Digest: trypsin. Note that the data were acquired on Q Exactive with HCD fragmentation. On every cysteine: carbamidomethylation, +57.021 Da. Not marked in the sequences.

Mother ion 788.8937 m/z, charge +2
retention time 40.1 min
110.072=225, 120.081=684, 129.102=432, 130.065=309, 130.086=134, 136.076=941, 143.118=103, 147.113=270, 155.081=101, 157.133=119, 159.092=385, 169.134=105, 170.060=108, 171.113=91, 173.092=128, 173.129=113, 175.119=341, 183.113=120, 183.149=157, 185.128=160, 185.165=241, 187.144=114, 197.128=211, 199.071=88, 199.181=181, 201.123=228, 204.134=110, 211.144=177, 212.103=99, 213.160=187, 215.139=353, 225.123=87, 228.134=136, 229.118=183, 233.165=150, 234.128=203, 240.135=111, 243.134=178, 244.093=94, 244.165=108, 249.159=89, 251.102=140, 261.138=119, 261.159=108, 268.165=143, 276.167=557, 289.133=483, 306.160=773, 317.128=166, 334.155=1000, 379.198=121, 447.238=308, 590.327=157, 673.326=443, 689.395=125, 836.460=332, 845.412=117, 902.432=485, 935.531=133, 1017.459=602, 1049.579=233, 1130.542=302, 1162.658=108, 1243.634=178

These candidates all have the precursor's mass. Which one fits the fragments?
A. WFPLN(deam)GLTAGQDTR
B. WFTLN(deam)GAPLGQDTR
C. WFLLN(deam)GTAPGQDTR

Final answer: C, WFLLN(deam)GTAPGQDTR. Number of matched b and y ions: 4 for A, 4 for B and 10 for C.

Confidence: secure
Fragment annotation:
- y1, 175.12
- y2, 276.17
- y6, 673.33
- y8, 845.41
- y9, 902.43
- y10, 1017.46
- y11, 1130.54
- y12, 1243.63
- b2, 334.16
- b3, 447.24
- a2, 306.16
- immonium F, 120.08
- immonium W, 159.09